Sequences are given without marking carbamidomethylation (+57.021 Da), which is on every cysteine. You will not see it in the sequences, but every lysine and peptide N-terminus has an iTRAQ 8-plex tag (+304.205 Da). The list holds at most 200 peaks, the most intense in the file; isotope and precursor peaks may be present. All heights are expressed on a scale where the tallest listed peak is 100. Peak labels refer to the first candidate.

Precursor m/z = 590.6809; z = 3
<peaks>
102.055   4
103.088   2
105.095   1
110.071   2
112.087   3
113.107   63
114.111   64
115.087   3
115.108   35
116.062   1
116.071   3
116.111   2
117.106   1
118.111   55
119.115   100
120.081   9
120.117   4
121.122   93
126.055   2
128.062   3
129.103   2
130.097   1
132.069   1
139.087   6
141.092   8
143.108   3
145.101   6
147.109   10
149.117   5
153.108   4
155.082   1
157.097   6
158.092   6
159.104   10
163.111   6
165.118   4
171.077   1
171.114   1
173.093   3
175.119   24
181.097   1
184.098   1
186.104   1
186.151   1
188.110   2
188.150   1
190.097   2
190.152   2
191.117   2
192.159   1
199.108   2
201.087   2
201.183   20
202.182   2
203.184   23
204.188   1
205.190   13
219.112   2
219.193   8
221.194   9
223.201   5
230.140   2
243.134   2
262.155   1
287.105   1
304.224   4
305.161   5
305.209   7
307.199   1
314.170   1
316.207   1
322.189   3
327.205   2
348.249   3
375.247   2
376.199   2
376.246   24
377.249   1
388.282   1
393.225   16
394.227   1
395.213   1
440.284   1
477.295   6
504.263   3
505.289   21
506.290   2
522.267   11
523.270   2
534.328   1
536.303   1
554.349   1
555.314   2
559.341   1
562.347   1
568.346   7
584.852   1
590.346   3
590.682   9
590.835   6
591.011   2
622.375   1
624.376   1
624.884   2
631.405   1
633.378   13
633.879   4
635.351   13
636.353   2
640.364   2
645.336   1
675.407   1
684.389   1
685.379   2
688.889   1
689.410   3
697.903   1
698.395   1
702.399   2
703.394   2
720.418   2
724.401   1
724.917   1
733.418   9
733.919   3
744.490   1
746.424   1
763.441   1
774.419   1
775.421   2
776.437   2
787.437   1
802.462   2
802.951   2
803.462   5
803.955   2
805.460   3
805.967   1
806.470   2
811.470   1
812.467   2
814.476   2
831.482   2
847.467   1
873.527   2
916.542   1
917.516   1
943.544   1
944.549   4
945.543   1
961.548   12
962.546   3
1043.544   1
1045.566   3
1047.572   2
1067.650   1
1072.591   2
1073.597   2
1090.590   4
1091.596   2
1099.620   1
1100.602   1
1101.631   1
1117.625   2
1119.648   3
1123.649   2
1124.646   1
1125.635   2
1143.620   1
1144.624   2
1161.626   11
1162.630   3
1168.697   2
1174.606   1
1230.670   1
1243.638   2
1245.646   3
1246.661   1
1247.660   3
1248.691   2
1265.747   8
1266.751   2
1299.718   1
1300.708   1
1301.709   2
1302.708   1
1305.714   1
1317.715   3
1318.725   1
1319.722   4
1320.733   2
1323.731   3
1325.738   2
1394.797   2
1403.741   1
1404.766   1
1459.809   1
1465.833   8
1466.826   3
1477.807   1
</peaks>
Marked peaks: 175.119 (y_1 +R), 322.189 (y_2 +F), 393.225 (y_3 +A), 522.267 (y_4 +E), 635.351 (y_5 +I), 1067.650 (y_6 +K), 534.328 (y_6(2+)), 1168.697 (y_7 +T), 584.852 (y_7(2+)), 1265.747 (y_8 +P), 633.378 (y_8(2+)), 1394.797 (y_9 +E), 697.903 (y_9(2+)), 376.246 (b_1 +A), 505.289 (b_2 +E), 703.394 (b_4 +PT), 568.346 (b_5(2+) +K), 624.884 (b_6(2+) +I), 689.410 (b_7(2+) +E), 724.917 (b_8(2+) +A), 158.092 (y_1-NH3), 305.161 (y_2-NH3), 376.199 (y_3-NH3), 504.263 (y_4-H2O), 624.376 (y_8-H2O(2+)), 688.889 (y_9-H2O(2+)), 685.379 (b_4-H2O), 559.341 (b_5-H2O(2+)), 348.249 (a_1), 477.295 (a_2), 590.682 (precursor(3+)), 314.170 (IEA internal), 631.405 (PTK internal), 744.490 (PTKI internal), 873.527 (PTKIE internal), 102.055 (immonium E), 112.087 (immonium R-NH3), 113.107 (tag reporter), 114.111 (tag reporter), 115.108 (tag reporter), 116.111 (tag reporter), 117.106 (tag reporter), 118.111 (tag reporter), 119.115 (tag reporter), 120.117 (tag reporter), 121.122 (tag reporter), 377.249 (b_1 M+1), 394.227 (y_3 M+1), 506.290 (b_2 M+1), 523.270 (y_4 M+1), 591.011 (precursor(3+) M+1), 633.879 (y_8(2+) M+1), 636.353 (y_5 M+1), 1266.751 (y_8 M+1)
What it could be: {"AEPTKIEAFR": "99%"}
Mods: only the fixed ones
Chemical formula: C66[13C]14H132N20[15N]2O22
Calculated mass: 1769.0297 Da
From protein: Phosphoglycerate kinase (PGK1, A0A452E122)
Taxon: Capra hircus
Neutral mass: 1769.021 Da

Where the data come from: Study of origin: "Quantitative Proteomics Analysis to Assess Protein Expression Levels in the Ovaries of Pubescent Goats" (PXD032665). Taxon: Capra hircus. Recorded for this sample: strain: Anhui white goat; material: ovary; itraq mix: prepubertal and pubertal ovaries. For digestion, trypsin was used. Data were collected on Q Exactive HF.